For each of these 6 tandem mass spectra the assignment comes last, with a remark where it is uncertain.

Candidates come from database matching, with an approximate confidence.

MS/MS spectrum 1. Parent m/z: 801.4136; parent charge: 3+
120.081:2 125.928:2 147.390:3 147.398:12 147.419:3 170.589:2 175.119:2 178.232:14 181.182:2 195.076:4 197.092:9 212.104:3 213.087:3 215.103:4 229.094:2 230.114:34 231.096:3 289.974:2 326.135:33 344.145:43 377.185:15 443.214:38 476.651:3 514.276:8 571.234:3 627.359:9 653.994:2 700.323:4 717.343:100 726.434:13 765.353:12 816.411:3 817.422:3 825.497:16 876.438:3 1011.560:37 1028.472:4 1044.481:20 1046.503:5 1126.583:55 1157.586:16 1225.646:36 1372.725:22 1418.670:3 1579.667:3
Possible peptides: no peptide assigned

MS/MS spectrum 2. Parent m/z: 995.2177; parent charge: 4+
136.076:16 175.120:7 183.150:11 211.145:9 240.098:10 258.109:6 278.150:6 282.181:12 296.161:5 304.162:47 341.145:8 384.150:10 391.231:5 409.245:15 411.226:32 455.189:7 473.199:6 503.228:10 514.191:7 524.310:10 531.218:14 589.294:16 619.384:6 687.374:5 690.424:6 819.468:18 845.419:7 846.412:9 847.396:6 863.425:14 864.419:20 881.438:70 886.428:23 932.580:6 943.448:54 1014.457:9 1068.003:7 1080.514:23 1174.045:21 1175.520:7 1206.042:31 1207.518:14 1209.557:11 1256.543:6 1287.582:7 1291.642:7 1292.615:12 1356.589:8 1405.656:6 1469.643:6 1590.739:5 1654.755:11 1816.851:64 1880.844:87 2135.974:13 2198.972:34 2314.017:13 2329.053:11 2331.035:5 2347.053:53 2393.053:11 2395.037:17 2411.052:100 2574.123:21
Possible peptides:
1) EQTNPPTIPIAELYPDGNFPEGQIM(+15.99)EHGPAEGIDER: 0.99
Monoisotopic mass: 3976.8425 Da | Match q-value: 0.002 | Taxon: Trichoplusia ni
Assignments: 175.12 y1; 304.16 y2; 589.29 y5; 886.43 y8; 943.45 y9; 1080.51 y10; 1209.56 y11; 1356.59 y12; 1654.76 y15; 1880.84 y17; 1014.46 y18(2+); 2198.97 y20; 2314.02 y21; 2411.05 y22; 1206.04 y22(2+); 2574.12 y23; 1287.58 y23(2+); 258.11 b2; 473.20 b4; 881.44 b8; 1291.64 b12; 1816.85 y17-CH4SO; 2347.05 y22-CH4SO; 2393.05 y22-H2O; 240.10 b2-H2O; 341.15 b3-H2O; 455.19 b4-H2O; 863.43 b8-H2O; 864.42 b8-NH3; 183.15 internal IP-CO; 211.15 internal IP; 278.15 internal PPT-H2O; 282.18 internal PIA; 296.16 internal PPT; 384.15 internal PDGN; 409.25 internal PPTI; 411.23 internal PIAE; 524.31 internal PIAEL; 531.22 internal PDGNF; 619.38 internal PPTIPI; 687.37 internal PIAELY; 136.08 imm. Y

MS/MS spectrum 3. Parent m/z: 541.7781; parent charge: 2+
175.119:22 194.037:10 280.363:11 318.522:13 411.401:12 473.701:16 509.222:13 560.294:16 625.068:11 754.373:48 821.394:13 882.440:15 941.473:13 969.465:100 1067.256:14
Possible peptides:
1) ISQGHQAWR: 0.95
Monoisotopic mass: 1081.5417 Da | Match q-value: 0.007 | Taxon: Trichoplusia ni
Assignments: 175.12 y1; 560.29 y4; 754.37 y6; 882.44 y7; 969.47 y8

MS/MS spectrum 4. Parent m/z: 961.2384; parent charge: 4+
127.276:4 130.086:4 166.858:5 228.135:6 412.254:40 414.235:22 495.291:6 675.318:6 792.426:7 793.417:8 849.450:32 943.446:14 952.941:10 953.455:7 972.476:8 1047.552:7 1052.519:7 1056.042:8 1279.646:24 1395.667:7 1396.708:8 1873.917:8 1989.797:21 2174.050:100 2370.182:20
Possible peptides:
1) MQSQVTPAFAGEAAAAAPAPAEATLVDLAELGPDPAPPAK: 0.60
Assignments: 412.25 y4; 792.43 y8; 849.45 y9; 675.32 b6; 130.09 y1-NH3; 793.42 y16-NH3(2+); 972.48 b9-H2O

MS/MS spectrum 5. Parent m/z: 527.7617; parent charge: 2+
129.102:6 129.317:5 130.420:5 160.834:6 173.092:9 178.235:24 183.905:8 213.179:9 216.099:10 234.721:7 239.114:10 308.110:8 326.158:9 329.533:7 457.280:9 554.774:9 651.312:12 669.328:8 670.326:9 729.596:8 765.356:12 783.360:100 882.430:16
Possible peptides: none found

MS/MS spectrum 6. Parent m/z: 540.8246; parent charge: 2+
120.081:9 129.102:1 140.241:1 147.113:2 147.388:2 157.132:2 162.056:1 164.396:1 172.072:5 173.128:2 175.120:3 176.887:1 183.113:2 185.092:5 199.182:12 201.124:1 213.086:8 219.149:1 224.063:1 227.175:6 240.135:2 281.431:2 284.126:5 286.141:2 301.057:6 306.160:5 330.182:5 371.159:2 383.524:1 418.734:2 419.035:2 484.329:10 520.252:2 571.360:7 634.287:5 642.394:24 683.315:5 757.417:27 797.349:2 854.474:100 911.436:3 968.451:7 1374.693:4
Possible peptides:
1) LLPDASPLVR: 0.95
Monoisotopic mass: 1079.6339 Da | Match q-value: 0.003 | Taxon: Trichoplusia ni
Assignments: 175.12 y1; 484.33 y4; 571.36 y5; 642.39 y6; 757.42 y7; 854.47 y8; 227.18 b2; 418.73 y8-H2O(2+); 199.18 a2; 185.09 internal SP; 213.09 internal PD; 284.13 internal PDA; 371.16 internal PDAS

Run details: Species in the dataset: Spodoptera frugiperda and Trichoplusia ni. The protease used was trypsin. Where isotope peaks gave a fragment's charge, it was converted to its singly charged m/z.